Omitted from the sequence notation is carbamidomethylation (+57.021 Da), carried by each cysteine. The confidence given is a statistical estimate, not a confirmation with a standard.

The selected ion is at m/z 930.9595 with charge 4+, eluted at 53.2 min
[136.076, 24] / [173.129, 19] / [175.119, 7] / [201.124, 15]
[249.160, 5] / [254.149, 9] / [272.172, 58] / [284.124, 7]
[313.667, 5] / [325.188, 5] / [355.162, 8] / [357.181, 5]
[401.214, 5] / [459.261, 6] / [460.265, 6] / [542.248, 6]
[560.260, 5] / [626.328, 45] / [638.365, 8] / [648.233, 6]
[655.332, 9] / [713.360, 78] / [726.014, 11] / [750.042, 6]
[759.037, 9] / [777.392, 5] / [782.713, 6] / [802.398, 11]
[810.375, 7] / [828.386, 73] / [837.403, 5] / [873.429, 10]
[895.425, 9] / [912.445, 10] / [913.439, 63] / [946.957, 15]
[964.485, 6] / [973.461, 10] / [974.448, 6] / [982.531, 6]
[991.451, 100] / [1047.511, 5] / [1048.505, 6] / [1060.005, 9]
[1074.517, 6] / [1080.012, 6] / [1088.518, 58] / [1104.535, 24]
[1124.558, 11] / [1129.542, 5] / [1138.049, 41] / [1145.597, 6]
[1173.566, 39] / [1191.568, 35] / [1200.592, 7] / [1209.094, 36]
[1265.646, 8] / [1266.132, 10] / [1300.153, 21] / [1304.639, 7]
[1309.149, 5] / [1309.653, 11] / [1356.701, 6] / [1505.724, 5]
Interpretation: SIEETLPPRPDHIYDEPEGVAALSLYDSPQEPR [high, 99%]
Chemical formula: C164H250N42O57
Calculated monoisotopic mass: 3719.7955 Da
Precursor error: +3.6 ppm
Backbone bonds with an ion: 17 of 32
Protein: Docking protein 2 (DOK2, O60496)
Residues: 332-364
Species: Homo sapiens
Neutral mass: 3719.809 Da
Peak identities: 136.076 Imm-Y, 173.129 a2, 175.119 y1, 201.124 b2, 272.172 y2, 284.124 int PEG, 313.667 y5^2+, 355.162 int PQE, 357.181 y6^2+, 401.214 y3, 542.248 b5-H2O, 560.260 b5, 626.328 y5, 655.332 b6-H2O, 713.360 y6, 726.014 b19^3+, 759.037 b20^3+, 782.713 b21^3+, 810.375 y7-H2O, 828.386 y7, 873.429 b15-H2O^2+, 946.957 b16^2+, 991.451 y8, 1060.005 b18^2+, 1080.012 b19-NH3^2+, 1088.518 b19^2+, 1104.535 y9, 1129.542 b20-NH3^2+, 1138.049 b20^2+, 1173.566 b21^2+, 1191.568 y10, 1209.094 b22^2+, 1309.149 b24^2+, 1309.653 b24^2+ 13C

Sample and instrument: The sample was prepared from Homo sapiens. MS2 fragmentation method: HCD.